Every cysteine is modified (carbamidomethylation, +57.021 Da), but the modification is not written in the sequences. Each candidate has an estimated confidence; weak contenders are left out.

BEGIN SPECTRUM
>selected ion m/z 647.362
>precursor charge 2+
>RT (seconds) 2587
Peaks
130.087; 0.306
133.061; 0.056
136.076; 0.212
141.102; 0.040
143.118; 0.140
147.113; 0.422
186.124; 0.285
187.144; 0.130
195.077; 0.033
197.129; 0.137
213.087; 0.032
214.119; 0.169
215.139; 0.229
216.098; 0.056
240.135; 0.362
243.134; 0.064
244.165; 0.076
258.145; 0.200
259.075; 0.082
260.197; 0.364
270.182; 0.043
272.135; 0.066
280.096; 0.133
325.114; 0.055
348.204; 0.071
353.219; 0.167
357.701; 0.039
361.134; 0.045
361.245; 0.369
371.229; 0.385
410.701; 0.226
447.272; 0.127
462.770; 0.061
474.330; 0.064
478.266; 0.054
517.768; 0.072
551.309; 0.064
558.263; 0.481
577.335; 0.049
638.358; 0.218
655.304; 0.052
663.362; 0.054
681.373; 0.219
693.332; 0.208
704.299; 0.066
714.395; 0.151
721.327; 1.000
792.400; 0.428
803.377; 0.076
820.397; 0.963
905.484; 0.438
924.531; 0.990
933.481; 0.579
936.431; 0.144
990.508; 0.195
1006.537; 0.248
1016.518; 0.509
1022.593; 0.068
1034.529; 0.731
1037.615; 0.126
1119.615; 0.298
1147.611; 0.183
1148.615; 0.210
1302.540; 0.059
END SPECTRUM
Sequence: RDTGQYVLTLK
Match confidence: 99%
Calculated mass: 1292.7089 Da; Intensity explained: 66%; Source protein: Titin (Ttn, A2ASS6); Protein's organism: Mus musculus; Observed mass: 1292.709 Da
Interpreted peaks: 147.113 is y1, 260.197 is y2, 361.245 is y3, 474.330 is y4, 1022.593 is y9, 272.135 is b2, 558.263 is b5, 721.327 is b6, 820.397 is b7, 410.701 is b7++, 933.481 is b8, 1034.529 is b9, 517.768 is b9++, 1147.611 is b10, 130.087 is y1-NH3, 1119.615 is y10-H2O, 704.299 is b6-NH3, 803.377 is b7-NH3, 1016.518 is b9-H2O, 693.332 is a6, 792.400 is a7, 905.484 is a8, 1006.537 is a9, 638.358 is precursor-H2O++, 187.144 is LT-CO internal, 197.129 is LT-H2O internal, 215.139 is LT internal, 136.076 is immonium Y, 1148.615 is b10 isotope

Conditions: Organism(s): Mus musculus. Conditions of this sample: material: soleus muscle fiber sarcoplasm, laser-microdissected; extract: tryptic digest. Digest: trypsin. For these measurements the instrument was Q Exactive.